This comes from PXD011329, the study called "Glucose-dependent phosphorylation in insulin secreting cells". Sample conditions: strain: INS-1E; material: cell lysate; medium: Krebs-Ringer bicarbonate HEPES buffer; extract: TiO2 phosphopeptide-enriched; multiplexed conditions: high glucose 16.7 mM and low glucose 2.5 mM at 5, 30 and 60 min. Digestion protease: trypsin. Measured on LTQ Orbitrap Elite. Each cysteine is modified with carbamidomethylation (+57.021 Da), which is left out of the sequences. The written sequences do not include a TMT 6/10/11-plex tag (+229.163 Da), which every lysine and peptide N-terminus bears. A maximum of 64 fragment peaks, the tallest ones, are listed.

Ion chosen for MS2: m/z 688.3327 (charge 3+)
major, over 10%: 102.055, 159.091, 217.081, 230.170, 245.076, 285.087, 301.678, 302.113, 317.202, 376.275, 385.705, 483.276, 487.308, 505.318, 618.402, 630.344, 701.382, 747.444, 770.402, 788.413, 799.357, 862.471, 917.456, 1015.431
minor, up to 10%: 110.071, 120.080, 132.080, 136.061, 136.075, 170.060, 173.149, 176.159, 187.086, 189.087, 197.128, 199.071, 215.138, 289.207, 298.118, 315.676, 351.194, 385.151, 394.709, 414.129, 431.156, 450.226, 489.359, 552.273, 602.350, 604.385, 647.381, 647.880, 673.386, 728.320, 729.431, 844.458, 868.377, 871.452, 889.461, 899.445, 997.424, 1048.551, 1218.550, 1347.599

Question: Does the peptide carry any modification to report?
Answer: Yes. Reportable: phosphorylation on S3.

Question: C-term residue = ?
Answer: K = lysine.

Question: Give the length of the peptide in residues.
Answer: 13 residues.

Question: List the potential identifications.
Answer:
1. SPS[+79.9663]FASEWDEIEK (0.90)
2. S[+79.9663]PSFASEWDEIEK (0.05)
These differ only in where the modification sits.

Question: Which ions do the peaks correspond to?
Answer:
505.318  y2
159.091  immonium W
376.275  y1
618.402  y3
230.170  whole tag
917.456  b7-H3PO4
630.344  b4-H3PO4
862.471  y5
701.382  b5-H3PO4
747.444  y4
317.202  b1
102.055  immonium E
302.113  WD internal
483.276  b3-H3PO4
217.081  SE internal
788.413  b6-H3PO4
245.076  DE internal
487.308  y2-H2O
799.357  b5
1015.431  b7
120.080  immonium F
997.424  b7-H2O
868.377  b6-H2O
729.431  y4-H2O
199.071  SE-H2O internal
431.156  EWD internal
1048.551  y6
728.320  b4
1347.599  b10-H3PO4
844.458  y5-H2O
189.087  SE-CO internal
289.207  a1

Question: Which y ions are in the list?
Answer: y1, y2, y3, y4, y5 and y6.